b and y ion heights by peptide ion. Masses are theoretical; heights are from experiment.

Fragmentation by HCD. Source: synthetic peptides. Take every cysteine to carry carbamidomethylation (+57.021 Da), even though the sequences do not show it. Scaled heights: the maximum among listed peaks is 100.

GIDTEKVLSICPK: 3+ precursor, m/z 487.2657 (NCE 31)
645.342 / 100 [y11++]
604.312 / 47 [y5]
717.396 / 46 [y6]
244.166 / 34 [y2]
816.465 / 32 [y7]
171.113 / 25 [b2]
404.196 / 18 [y3]
587.829 / 16 [y10++]
743.393 / 13 [b7]
472.784 / 12 [y8++]
147.113 / 12 [y1]
517.280 / 10 [y4]
944.560 / 9 [y8]
537.305 / 6 [y9++]
286.140 / 5 [b3]
516.230 / 3 [b5]
1073.602 / 3 [y9]
644.325 / 3 [b6]
359.202 / 3 [y6++]
528.800 / 2 [b10++]
856.477 / 2 [b8]

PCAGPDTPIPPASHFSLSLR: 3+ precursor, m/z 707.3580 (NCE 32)
606.330 / 100 [y11++]
1211.653 / 38 [y11]
1114.600 / 22 [y10]
557.804 / 20 [y10++]
699.277 / 17 [b7]
258.091 / 13 [b2]
909.413 / 12 [b9]
598.229 / 8 [b6]
175.119 / 7 [y1]
722.420 / 5 [y6]
946.510 / 5 [y8]
575.351 / 5 [y5]
288.203 / 5 [y2]
329.128 / 5 [b3]
386.149 / 4 [b4]
1017.548 / 4 [y9]
430.243 / 4 [y7++]
1421.790 / 3 [y13]
473.759 / 3 [y8++]

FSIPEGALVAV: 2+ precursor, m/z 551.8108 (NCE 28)
189.123 / 100 [y2]
815.430 / 50 [b8]
118.086 / 41 [y1]
702.346 / 27 [b7]
755.430 / 21 [y8]
914.498 / 16 [b9]

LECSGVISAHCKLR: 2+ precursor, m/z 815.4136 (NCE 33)
871.457 / 100 [y7]
984.541 / 100 [y8]
694.350 / 64 [y12++]
175.119 / 58 [y1]
1227.663 / 51 [y11]
713.388 / 41 [y5]
576.329 / 27 [y4]
1387.693 / 26 [y12]
1140.631 / 25 [y10]
758.872 / 24 [y13++]
784.425 / 23 [y6]
759.371 / 23 [b7]
403.165 / 17 [b3]
570.819 / 14 [y10++]

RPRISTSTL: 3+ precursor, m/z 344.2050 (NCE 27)
450.257 / 100 [b8++]
132.102 / 65 [y1]
399.733 / 63 [b7++]
437.753 / 20 [y8++]
356.217 / 20 [b6++]
254.161 / 6 [b2]
205.635 / 6 [b3++]
621.345 / 4 [y6]
305.693 / 4 [b5++]
233.150 / 4 [y2]
508.261 / 4 [y5]

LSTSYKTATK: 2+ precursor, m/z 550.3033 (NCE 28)
450.245 / 100 [y8++]
493.761 / 93 [y9++]
899.483 / 72 [y8]
986.515 / 53 [y9]
798.436 / 48 [y7]
201.123 / 36 [b2]
711.404 / 28 [y6]
147.113 / 27 [y1]
420.245 / 18 [y4]
953.494 / 16 [b9]
548.340 / 14 [y5]
248.160 / 14 [y2]
852.446 / 12 [b8]
399.721 / 8 [y7++]
781.409 / 6 [b7]
319.198 / 6 [y3]
552.266 / 4 [b5]

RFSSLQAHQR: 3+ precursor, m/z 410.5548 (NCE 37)
175.119 / 100 [y1]
478.241 / 65 [b4]
511.274 / 39 [y4]
440.236 / 31 [y3]
591.325 / 30 [b5]
303.178 / 25 [y2]
220.622 / 16 [y3++]
639.332 / 15 [y5]
719.383 / 10 [b6]
391.209 / 8 [b3]
304.177 / 7 [b2]